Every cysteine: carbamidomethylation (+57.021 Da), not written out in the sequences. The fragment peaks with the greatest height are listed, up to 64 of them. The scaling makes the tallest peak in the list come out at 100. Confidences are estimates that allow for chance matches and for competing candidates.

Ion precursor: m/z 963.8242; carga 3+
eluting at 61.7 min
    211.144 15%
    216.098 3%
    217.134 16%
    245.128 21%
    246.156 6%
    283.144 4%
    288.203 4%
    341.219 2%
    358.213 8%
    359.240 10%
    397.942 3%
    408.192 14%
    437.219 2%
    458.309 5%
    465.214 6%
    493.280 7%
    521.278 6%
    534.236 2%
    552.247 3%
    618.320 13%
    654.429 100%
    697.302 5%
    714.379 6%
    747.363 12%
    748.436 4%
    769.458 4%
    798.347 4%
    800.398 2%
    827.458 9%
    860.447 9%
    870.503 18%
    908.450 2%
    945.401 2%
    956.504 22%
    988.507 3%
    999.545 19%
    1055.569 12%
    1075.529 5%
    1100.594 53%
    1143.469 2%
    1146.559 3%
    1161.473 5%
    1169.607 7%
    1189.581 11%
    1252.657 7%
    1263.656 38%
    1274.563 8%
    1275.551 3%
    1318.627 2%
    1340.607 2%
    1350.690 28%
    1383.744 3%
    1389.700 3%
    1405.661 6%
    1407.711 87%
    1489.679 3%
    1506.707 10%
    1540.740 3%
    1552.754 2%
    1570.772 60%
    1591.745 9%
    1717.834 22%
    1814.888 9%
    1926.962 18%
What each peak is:
288.20: y2 +LR
618.32: y5 +SEN
747.36: y6 +E
860.45: y7 +L
988.51: y8 +Q
1075.53: y9 +S
1189.58: y10 +N
1318.63: y11 +Q(deam)
1405.66: y12 +S
1506.71: y13 +T
714.38: b6
827.46: b7 +I
956.50: b8 +E
1055.57: b9 +V
1169.61: b10 +N
1383.74: b12 +TL
1814.89: b16
1489.68: y13-NH3
1252.66: b11-H2O
Proposed sequence: RVDELTIEVNTLTSQ(deam)NSQLESENLR
Chance of being right: 90%
Competing matches: RVDELTIEVNTLTSQN(deam)SQLESENLR 5%
The doubt is over which residue is modified.
Modifications: deamidation on Q15
Molecular formula: C119H201N35O48
Precursor mass error: +5.0 ppm
Bond coverage: 15 of 24
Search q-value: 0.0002
Measured neutral mass: 2888.451 Da
Stretches of unproven order: R1-T6, T11-L12, S21-N23, L24-R25

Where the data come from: The biological material was derived from Schistosoma mansoni. The sample: material: esophageal fragment; time: adult, 45 days after mouse infection. Proteins were cut into peptides with trypsin.